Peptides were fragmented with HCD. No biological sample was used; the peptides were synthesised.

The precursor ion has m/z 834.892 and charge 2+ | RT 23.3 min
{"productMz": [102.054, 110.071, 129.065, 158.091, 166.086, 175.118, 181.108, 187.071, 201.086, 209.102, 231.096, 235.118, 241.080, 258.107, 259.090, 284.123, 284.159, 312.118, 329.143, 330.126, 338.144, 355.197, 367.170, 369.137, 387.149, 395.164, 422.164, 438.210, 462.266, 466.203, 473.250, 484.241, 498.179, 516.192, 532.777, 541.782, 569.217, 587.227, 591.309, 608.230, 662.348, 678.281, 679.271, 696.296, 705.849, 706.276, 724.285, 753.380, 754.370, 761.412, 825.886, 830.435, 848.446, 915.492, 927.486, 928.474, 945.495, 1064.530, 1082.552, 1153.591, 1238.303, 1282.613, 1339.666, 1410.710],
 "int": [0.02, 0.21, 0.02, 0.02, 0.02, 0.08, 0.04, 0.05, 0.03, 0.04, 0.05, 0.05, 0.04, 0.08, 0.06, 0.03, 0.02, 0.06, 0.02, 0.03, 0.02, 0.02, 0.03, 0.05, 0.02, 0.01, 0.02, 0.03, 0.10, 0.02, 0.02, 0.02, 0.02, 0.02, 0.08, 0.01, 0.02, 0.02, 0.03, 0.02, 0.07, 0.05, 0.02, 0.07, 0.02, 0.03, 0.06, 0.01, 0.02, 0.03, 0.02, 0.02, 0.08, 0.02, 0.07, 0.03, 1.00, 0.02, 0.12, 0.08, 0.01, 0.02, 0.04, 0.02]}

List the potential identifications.
EEAGEAHPSVAESSLR (0.99)

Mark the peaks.
175.118: y1; 462.266: y4; 591.309: y5; 662.348: y6; 761.412: y7; 848.446: y8; 945.495: y9; 473.250: y9++; 1082.552: y10; 541.782: y10++; 1153.591: y11; 1339.666: y13; 1410.710: y14; 705.849: y14++; 259.090: b2; 330.126: b3; 387.149: b4; 516.192: b5; 587.227: b6; 724.285: b7; 158.091: y1-NH3; 830.435: y8-H2O; 927.486: y9-H2O; 928.474: y9-NH3; 1064.530: y10-H2O; 532.777: y10-H2O++; 241.080: b2-H2O; 312.118: b3-H2O; 369.137: b4-H2O; 498.179: b5-H2O; 569.217: b6-H2O; 706.276: b7-H2O; 102.054: a1; 231.096: a2; 696.296: a7; 825.886: prec-H2O++; 129.065: int AG; 181.108: int AH-CO; 187.071: int GE; 201.086: int EA; 209.102: int AH; 235.118: int HP; 258.107: int EAG; 284.159: int PSV; 329.143: int AGEA; 338.144: int EAH; 355.197: int PSVA; 395.164: int GEAH; 484.241: int PSVAE; 110.071: immonium H